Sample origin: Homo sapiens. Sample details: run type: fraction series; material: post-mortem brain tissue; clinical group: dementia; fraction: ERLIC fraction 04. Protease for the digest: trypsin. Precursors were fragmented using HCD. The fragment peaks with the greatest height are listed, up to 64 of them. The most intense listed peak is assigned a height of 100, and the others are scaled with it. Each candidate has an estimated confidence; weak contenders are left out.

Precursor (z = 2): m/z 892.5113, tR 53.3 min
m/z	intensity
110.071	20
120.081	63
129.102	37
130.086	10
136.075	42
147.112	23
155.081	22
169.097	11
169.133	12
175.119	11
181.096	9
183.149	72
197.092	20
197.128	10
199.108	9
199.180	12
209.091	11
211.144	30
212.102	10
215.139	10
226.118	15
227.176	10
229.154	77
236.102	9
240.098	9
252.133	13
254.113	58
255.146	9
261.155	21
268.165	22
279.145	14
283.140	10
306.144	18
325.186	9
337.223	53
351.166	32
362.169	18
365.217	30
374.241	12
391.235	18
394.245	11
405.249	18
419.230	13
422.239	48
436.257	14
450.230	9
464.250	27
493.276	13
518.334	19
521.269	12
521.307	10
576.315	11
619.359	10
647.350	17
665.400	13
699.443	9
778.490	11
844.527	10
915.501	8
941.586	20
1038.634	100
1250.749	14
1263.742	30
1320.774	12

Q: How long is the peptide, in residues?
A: 18 amino acid residues.

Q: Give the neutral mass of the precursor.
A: 1783.008 Da, obtained as 2 × (m/z − 1.00728).

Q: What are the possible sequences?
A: (ac)-GPGPLGPGAPPPLLFLNK
Est. probability: 0.99
Other possibilities: n/a

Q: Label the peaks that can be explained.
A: 120.081: imm F; 129.102: y1-H2O; 130.086: y1-NH3; 147.112: y1; 169.097: a2; 197.092: b2; 212.102: int GPG; 226.118: a3; 236.102: b3-H2O; 252.133: int PGP; 254.113: b3; 261.155: y2; 268.165: int GPL; 283.140: int GPGA; 325.186: int GPLG; 351.166: b4; 365.217: int PGPL; 374.241: y3; 405.249: int PPPL; 422.239: int PGPLG; 436.257: a5; 464.250: b5; 493.276: a6; 518.334: int PPPLL; 521.269: b6; 521.307: y4; 665.400: int PPPLLF; 844.527: y7; 941.586: y8; 1038.634: y9; 1263.742: y12; 1320.774: y13

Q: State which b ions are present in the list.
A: b2, b3, b4, b5 and b6.

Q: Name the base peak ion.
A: It is y9 at m/z 1038.634: the last 9 residues (PPPLLFLNK), charge 1+.